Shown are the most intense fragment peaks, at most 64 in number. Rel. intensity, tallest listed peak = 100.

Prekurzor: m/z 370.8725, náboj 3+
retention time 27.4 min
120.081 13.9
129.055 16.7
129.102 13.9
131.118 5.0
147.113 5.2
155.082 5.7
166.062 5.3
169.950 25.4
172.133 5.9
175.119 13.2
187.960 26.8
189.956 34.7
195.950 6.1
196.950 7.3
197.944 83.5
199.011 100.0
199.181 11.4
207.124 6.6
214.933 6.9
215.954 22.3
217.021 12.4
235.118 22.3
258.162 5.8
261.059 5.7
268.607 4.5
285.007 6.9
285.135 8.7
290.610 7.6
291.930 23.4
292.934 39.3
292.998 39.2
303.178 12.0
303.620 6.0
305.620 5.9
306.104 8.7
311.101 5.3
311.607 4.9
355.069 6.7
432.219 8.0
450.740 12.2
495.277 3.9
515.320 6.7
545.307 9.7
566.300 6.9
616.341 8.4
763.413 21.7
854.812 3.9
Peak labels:
mz,ion
175.119,y1+ +R
303.178,y2+ +Q
432.219,y3+ +E
545.307,y4+ +I
616.341,y5+ +A
763.413,y6+ +F
450.740,y7++ +H
495.277,b4+
566.300,b5+ +A
120.081,imm F
First choice: LPHFAIEQR, probability 0.99
PTMs: none | Formula: C51H79N15O13 | Theoretical neutral mass: 1109.5982 Da | Intensity explained: 15% | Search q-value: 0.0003

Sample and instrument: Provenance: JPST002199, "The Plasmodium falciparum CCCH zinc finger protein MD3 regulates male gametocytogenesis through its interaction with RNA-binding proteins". Sample conditions: organism: Plasmodium falciparum. Protease used: trypsin. For these spectra the fragmentation method was HCD.